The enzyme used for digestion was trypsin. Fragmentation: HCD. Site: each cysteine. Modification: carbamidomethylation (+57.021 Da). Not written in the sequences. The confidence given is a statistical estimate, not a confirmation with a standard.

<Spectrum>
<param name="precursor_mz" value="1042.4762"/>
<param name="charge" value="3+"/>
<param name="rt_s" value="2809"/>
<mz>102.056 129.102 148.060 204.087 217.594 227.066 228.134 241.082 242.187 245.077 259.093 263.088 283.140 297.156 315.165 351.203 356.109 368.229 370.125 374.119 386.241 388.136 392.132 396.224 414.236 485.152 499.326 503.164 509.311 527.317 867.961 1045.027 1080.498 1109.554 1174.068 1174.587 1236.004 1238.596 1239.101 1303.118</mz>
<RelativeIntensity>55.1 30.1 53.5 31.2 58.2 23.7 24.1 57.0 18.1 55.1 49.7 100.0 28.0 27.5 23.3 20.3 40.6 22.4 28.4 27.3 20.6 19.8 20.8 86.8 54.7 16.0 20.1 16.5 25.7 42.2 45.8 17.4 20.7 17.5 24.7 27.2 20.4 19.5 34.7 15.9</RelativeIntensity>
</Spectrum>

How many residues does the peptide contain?
27 residues in total.

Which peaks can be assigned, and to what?
y2: 263.088
b5-H2O: 396.224
int. EE-H2O: 241.082
imm E: 102.056
y2-H2O: 245.077
b5: 414.236
y1: 148.060
int. EE: 259.093
b16++: 867.961
b6: 527.317
b22++ 13C: 1239.101
int. EEE-H2O: 370.125
b4-H2O: 297.156
y3-H2O: 374.119
b6-H2O: 509.311
b21++: 1174.068
b3: 228.134
b4: 315.165
b8-NH3++: 368.229
y3: 392.132
a5: 386.241
y20++: 1236.004
a6: 499.326
int. EEE: 388.136
b22++: 1238.596
int. IK: 242.187
b20++: 1109.554
b19++: 1045.027
y4-H2O: 503.164
b23++: 1303.118

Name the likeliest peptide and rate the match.
GGLSVIKPPTDEQQQRPQEEEEEEEDE - 99%